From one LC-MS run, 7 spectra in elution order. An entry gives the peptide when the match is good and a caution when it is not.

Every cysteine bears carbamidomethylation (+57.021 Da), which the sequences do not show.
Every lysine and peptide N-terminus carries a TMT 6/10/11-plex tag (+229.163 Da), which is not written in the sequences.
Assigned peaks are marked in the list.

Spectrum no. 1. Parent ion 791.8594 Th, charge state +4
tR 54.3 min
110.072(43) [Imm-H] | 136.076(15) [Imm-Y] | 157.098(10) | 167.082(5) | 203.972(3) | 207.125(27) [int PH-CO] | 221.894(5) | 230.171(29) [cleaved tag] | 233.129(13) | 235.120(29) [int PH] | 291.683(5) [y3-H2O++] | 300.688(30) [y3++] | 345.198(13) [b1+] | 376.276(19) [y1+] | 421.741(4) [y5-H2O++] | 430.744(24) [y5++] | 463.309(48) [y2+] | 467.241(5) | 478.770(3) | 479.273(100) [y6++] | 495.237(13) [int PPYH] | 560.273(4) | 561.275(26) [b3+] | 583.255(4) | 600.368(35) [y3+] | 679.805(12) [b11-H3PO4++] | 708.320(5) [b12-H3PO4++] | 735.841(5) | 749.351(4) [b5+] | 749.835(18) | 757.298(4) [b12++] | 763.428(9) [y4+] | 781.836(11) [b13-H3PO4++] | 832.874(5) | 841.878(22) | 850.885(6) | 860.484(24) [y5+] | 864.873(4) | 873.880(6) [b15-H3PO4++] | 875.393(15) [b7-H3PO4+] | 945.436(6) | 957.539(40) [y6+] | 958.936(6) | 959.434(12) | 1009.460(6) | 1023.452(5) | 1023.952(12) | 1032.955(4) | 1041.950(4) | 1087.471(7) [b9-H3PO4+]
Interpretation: DTDSTGS[Phospho]PDRDGM[Oxidation]PSPHEPPYHSK
Probability: 0.95
Close rivals: none in contention
Formula: C124[13C]8H201N34[15N]2O50PS | Calculated monoisotopic mass: 3163.3960 Da | Backbone bonds with an ion: 10 of 23

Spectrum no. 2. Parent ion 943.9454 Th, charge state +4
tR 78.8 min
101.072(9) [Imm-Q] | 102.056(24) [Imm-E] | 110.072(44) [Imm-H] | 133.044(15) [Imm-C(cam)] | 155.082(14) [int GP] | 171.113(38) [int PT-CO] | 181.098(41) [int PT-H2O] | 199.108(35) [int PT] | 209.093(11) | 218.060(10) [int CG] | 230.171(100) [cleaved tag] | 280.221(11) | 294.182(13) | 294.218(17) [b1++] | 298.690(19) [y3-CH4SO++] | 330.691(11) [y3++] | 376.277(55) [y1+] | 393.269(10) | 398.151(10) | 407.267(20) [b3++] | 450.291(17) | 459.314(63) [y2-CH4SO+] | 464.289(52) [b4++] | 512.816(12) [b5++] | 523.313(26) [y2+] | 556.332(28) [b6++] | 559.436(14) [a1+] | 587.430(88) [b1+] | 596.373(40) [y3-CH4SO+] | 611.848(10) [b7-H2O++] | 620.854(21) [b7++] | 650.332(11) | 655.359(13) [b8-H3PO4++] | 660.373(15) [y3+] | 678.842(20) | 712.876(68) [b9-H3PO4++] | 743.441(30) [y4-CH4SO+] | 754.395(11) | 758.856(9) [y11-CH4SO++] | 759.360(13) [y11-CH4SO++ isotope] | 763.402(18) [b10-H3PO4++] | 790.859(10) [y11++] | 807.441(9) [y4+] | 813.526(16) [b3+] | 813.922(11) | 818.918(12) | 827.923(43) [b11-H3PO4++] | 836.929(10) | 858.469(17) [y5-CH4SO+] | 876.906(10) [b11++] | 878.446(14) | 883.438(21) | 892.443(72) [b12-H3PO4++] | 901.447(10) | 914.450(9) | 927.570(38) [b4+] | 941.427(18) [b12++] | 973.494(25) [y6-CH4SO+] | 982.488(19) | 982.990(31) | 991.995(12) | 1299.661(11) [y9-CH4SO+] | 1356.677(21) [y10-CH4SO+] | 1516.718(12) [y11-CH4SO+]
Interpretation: KPENPSES[Phospho]DTEEPTICGPTQDDFHM[Oxidation]K
Probability: 0.90
Close rivals: none in contention
Formula: C148[13C]12H250N36[15N]3O59PS2 | Calculated monoisotopic mass: 3771.7254 Da | Backbone bonds with an ion: 13 of 25

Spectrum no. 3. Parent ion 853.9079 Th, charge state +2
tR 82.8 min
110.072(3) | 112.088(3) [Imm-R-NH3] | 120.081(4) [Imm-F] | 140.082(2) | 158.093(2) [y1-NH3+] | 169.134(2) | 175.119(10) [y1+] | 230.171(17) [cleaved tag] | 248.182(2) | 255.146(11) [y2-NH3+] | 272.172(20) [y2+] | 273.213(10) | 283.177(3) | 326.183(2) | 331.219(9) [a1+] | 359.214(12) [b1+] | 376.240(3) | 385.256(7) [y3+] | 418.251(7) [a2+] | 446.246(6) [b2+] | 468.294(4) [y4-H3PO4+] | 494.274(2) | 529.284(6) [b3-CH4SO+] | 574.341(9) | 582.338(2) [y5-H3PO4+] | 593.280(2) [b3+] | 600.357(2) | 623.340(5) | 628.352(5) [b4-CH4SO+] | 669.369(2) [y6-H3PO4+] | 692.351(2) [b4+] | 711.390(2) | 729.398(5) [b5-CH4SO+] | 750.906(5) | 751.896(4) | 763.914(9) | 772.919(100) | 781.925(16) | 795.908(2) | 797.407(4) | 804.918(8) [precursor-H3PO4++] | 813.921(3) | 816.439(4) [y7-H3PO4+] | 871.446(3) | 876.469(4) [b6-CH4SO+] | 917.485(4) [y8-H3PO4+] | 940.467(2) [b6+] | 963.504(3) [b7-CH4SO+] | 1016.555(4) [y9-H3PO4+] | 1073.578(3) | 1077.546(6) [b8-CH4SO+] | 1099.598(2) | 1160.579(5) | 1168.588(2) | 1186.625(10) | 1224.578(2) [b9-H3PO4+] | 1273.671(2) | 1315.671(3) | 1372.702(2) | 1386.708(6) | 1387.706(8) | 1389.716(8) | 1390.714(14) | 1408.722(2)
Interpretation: ESM[Oxidation]VTFSNT[Phospho]LPR
Probability: 0.85
Close rivals: ESM[Oxidation]VTFS[Phospho]NTLPR (0.10)
Formula: C67[13C]4H117N17[15N]O26PS | Calculated monoisotopic mass: 1705.7949 Da | Backbone bonds with an ion: 8 of 11

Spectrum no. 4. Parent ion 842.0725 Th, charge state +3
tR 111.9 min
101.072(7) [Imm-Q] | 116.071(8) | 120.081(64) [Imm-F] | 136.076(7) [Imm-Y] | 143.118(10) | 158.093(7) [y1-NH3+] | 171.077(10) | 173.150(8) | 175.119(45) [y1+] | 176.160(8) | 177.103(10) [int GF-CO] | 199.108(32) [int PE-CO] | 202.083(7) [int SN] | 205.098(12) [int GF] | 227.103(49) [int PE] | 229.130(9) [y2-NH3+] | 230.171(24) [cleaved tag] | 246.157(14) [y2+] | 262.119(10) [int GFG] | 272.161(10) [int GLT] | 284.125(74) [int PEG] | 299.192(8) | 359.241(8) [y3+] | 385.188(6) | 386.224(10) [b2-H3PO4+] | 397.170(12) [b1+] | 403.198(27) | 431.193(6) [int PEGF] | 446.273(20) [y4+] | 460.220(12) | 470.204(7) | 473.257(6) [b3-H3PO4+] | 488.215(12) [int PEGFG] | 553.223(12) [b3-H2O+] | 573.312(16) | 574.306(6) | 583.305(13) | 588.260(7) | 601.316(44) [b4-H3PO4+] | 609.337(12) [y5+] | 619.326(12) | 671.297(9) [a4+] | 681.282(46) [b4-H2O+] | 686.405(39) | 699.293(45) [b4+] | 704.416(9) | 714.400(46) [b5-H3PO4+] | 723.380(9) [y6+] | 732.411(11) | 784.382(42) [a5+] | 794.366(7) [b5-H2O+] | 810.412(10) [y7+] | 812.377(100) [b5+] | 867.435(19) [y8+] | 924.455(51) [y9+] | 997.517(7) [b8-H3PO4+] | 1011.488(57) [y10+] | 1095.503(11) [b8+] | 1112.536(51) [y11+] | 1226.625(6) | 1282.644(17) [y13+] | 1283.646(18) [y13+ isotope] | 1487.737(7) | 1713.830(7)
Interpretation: S[Phospho]SSQIPEGFGLTSGGSNYSLAR
Probability: 0.75
Close rivals: SS[Phospho]SQIPEGFGLTSGGSNYSLAR (0.20)

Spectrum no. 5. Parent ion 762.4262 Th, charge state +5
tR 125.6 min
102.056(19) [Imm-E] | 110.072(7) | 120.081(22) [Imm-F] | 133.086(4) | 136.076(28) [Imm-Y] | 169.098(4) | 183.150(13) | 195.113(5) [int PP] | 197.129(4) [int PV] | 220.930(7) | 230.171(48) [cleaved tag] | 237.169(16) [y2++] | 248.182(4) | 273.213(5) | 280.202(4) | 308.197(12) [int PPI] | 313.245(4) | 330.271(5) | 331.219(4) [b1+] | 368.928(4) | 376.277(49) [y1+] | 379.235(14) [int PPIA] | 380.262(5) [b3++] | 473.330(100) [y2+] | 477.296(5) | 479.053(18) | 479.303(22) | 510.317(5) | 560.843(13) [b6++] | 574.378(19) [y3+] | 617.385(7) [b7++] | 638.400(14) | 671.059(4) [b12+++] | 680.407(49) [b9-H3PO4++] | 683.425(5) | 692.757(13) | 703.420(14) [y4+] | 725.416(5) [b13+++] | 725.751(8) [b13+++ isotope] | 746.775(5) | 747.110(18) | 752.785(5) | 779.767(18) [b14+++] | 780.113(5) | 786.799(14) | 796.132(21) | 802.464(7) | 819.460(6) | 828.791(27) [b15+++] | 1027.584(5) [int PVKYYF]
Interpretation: TAKPTYLGS[Phospho]PVKYYFPPIANEETPK
Probability: 0.95
Close rivals: none in contention
Formula: C165[13C]16H280N33[15N]4O49P | Calculated monoisotopic mass: 3807.0711 Da | Backbone bonds with an ion: 12 of 24

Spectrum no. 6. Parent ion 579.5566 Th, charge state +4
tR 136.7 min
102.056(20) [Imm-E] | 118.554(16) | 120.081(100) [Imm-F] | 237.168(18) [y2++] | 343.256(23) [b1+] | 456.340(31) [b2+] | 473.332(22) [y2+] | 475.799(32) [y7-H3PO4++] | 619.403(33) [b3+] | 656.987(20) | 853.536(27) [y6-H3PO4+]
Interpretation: LIYFEDEQPPTLS[Phospho]PK
Probability: 0.70
Close rivals: LIYFEDEQPPT[Phospho]LSPK (0.20)

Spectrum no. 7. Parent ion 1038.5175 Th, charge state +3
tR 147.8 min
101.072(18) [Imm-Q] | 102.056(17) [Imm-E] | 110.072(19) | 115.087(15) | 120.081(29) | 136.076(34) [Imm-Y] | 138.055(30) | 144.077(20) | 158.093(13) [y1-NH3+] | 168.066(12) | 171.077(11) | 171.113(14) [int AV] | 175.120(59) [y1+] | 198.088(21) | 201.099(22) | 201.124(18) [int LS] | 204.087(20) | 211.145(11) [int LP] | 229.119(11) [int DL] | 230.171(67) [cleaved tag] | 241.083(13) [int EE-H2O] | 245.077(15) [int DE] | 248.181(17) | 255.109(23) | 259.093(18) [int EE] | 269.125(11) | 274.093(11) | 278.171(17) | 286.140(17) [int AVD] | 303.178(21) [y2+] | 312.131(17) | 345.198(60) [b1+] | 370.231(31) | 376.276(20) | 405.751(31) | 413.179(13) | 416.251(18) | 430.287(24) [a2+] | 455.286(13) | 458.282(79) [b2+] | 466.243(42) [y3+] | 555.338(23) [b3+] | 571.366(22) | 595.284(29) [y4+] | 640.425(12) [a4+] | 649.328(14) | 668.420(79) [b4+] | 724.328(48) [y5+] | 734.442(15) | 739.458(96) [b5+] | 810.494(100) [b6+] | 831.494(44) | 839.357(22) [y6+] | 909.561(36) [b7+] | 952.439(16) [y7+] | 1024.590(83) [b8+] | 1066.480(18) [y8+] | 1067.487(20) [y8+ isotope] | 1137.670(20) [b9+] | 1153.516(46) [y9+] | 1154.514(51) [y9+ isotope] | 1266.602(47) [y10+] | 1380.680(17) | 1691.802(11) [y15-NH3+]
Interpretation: DLPLAAVDLS[Phospho]TGGSQLLSNLDEEYQR
Probability: 0.55
Close rivals: DLPLAAVDLST[Phospho]GGSQLLSNLDEEYQR (0.25); DLPLAAVDLSTGGS[Phospho]QLLSNLDEEYQR (0.20)

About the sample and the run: The biological material was derived from Mus musculus. The sample: method: TMT labelled, phosphopeptide enrichment, LC-MS/MS. Proteolytic enzyme: trypsin. How were the ions fragmented? By HCD.